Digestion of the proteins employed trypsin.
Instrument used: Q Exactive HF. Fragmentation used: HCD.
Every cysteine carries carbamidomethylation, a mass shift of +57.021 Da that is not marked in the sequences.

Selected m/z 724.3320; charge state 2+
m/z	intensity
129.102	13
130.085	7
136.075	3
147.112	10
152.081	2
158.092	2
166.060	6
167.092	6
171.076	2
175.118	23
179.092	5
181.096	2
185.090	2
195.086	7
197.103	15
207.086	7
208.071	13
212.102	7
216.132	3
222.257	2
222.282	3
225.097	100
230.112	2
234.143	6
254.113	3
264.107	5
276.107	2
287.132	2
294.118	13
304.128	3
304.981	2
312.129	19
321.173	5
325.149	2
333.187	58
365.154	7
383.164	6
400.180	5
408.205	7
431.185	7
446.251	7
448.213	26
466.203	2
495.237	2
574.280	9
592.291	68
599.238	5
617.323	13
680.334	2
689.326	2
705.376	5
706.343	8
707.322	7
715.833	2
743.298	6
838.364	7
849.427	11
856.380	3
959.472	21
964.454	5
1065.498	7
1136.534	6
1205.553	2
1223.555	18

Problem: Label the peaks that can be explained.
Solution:
225.097 b2
592.291 y6
312.129 b3
1223.555 y13
197.103 a2
294.118 b3-H2O
129.102 y1-H2O
849.427 y9
147.112 y1
574.280 y6-H2O
130.085 y1-NH3
1065.498 y11
408.205 y4
838.364 b9-H2O
207.086 b2-H2O
365.154 b4-H2O
383.164 b4
1136.534 y12
743.298 b8
234.143 y2
599.238 b6
321.173 y3
964.454 y10
705.376 y7
856.380 b9
216.132 y2-H2O
185.090 PS internal
466.203 b5-H2O
1205.553 y13-H2O
495.237 y5

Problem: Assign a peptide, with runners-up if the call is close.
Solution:
- SHSATN(+0.98)GSIPSSSSK, probability 0.99

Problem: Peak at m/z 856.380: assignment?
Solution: What appears at m/z 856.380 is b9, namely the first 9 residues (SHSATNGSI), charge 1+.

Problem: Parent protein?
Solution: Macoilin (Maco1, Q7TQE6), residues 335 to 349.

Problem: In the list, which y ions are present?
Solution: y1, y2, y3, y4, y5, y6, y7, y9, y10, y11, y12 and y13.